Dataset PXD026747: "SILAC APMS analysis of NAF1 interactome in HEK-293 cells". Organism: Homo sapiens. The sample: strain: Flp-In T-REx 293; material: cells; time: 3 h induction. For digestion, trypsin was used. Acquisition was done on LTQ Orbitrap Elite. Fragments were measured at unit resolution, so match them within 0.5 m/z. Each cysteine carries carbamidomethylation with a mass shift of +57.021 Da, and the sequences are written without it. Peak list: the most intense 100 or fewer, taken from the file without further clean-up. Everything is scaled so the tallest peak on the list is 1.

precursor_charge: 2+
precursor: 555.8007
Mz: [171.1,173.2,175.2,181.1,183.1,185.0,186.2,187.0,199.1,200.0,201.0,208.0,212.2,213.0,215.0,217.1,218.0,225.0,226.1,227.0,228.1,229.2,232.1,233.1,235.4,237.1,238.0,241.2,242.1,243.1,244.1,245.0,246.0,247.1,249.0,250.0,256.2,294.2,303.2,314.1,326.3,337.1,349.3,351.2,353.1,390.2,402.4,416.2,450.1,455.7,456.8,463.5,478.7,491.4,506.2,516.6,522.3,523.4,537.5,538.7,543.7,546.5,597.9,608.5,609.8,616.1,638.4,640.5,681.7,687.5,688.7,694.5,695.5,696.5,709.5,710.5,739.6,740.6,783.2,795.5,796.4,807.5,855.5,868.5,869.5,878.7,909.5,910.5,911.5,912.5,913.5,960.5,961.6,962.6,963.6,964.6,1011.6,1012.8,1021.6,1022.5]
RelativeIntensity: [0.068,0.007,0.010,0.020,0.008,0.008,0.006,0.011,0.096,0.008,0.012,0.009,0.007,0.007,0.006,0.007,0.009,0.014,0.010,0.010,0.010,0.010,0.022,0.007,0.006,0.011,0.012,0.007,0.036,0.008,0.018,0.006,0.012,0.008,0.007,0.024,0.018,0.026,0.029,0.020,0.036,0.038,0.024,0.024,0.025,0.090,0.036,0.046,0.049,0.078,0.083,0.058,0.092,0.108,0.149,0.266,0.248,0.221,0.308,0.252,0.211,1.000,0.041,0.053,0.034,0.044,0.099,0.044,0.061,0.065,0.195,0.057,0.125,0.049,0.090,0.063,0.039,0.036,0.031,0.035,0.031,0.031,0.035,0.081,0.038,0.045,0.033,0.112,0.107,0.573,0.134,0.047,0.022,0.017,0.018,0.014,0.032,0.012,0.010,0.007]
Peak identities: y3+ +VVK[Label:2H(4)] (349.3), y5+ +CV (608.5), y6+ +S (695.5), y7+ +C (855.5), y8+ +G (912.5), y8++ (456.8), y9+ +V (1011.6), y9++ (506.2), b2+ +VV (199.1), b4+ +GC (416.2), b9+ (960.5), y2-H2O+ (232.1), a2+ (171.1), p-H2O++ (546.5), y6+ 13C (696.5), y8+ 13C (913.5), b9+ 13C (961.6), y9+ 13C (1012.8)
Possible sequences:
1. VVGCSCVVVK[Label:2H(4)] [99%]
Chemical formula: C46H79[2H]4N13O14S2; Calculated monoisotopic mass: 1109.5875 Da; Explained intensity: 39%; Backbone bonds with an ion: 7 of 9; Protein's organism: Homo sapiens; Observed mass: 1109.587 Da